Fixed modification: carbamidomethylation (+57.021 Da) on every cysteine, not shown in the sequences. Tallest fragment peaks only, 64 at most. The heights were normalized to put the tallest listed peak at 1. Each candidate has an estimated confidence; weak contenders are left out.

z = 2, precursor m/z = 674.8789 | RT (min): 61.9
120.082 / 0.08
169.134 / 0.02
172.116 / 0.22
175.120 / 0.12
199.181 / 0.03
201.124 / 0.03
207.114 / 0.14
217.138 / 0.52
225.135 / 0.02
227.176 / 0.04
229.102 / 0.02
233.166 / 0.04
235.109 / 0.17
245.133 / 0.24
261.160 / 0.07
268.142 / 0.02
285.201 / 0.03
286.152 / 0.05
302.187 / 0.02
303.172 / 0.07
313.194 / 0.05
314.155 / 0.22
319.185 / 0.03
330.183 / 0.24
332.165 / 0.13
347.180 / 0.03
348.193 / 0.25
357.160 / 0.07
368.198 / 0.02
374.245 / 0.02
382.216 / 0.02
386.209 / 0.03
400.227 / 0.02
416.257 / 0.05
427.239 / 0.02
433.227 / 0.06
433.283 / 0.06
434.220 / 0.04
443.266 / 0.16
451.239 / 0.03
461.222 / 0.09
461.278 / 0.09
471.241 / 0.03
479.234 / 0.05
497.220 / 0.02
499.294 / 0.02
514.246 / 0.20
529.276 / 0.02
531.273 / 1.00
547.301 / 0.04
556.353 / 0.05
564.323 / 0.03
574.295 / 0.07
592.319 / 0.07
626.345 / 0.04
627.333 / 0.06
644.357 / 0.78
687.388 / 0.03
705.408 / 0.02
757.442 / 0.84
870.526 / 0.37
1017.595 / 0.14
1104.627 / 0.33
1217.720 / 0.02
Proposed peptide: MLSFLILPMQR
Match confidence: 80%
Close rivals: MISFLILPMQR - 15%
Peaks accounted for, assuming the first: 120.082 imm(F), 175.120 y1, 199.181 internal LI-CO, 201.124 internal LS, 207.114 internal SF-CO, 217.138 a2, 227.176 internal LI, 229.102 internal PM, 233.166 internal FL-CO, 235.109 internal SF, 245.133 b2, 261.160 internal FL, 286.152 y2-NH3, 314.155 b3-H2O, 330.183 internal LSF-H2O, 332.165 b3, 348.193 internal LSF, 357.160 internal PMQ, 374.245 internal FLI, 434.220 y3, 451.239 a4, 461.222 b4-H2O, 461.278 internal LSFL, 479.234 b4, 514.246 y4-NH3, 531.273 y4, 564.323 a5, 592.319 b5, 627.333 y5-NH3, 644.357 y5, 687.388 b6-H2O, 705.408 b6, 757.442 y6, 870.526 y7, 1017.595 y8, 1104.627 y9, 1217.720 y10

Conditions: Biological source: Homo sapiens. Fragmentation used: HCD.